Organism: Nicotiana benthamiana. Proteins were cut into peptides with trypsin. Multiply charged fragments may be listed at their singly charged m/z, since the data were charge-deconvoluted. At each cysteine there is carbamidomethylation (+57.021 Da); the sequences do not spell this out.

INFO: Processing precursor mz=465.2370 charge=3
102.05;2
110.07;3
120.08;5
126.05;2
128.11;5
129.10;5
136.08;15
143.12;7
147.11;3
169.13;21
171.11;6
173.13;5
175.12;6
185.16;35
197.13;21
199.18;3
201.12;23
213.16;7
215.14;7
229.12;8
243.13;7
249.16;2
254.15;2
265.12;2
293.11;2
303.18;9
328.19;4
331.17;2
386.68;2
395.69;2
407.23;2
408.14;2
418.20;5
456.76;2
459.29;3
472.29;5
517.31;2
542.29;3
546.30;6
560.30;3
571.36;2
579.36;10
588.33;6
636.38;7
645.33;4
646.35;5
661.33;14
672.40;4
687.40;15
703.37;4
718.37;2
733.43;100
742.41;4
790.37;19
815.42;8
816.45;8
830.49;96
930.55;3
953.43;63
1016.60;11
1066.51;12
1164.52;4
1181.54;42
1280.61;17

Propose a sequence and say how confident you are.
LVDIYEDKDGAR (0.99)

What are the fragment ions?
mz,ion
175.12,y1
303.18,y3
418.20,y4
546.30,y5
661.33,y6
331.17,y6²⁺
790.37,y7
395.69,y7²⁺
953.43,y8
1066.51,y9
1181.54,y10
1280.61,y11
213.16,b2
328.19,b3
386.68,y7-H2O²⁺
1164.52,y10-NH3
185.16,a2
408.14,int(YED)
102.05,imm(E)
136.08,imm(Y)

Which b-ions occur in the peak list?
b2 and b3.

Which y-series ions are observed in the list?
y1, y3, y4, y5, y6, y7, y8, y9, y10 and y11.